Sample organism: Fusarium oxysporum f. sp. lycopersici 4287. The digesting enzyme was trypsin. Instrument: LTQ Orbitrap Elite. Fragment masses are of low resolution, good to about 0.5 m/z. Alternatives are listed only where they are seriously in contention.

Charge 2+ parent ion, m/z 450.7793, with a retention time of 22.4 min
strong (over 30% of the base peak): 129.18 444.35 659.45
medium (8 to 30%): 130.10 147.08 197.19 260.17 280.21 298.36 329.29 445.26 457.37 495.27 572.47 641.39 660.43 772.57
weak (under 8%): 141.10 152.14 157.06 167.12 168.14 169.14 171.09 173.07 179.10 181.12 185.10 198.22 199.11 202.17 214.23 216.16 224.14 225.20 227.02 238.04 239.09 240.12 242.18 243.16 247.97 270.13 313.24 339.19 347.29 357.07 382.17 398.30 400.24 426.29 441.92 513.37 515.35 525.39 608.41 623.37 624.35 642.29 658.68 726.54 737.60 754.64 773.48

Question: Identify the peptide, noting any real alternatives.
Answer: KLSGAPSIK (99%)

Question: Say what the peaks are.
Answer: 147.08 (y1), 260.17 (y2), 347.29 (y3), 444.35 (y4), 515.35 (y5), 572.47 (y6), 659.45 (y7), 772.57 (y8), 329.29 (b3), 457.37 (b5), 641.39 (b7), 129.18 (y1-18), 426.29 (y4-18), 623.37 (b7-18), 214.23 (a2), 726.54 (a8), 445.26 (y4+i), 642.29 (b7+i), 660.43 (y7+i), 773.48 (y8+i)

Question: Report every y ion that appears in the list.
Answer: y1, y2, y3, y4, y5, y6, y7 and y8.

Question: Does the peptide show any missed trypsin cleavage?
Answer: After K1; 1 in total.

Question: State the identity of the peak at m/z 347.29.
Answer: m/z: 347.29 | Ion: y3 | Description: the last 3 residues (SIK), charge 1+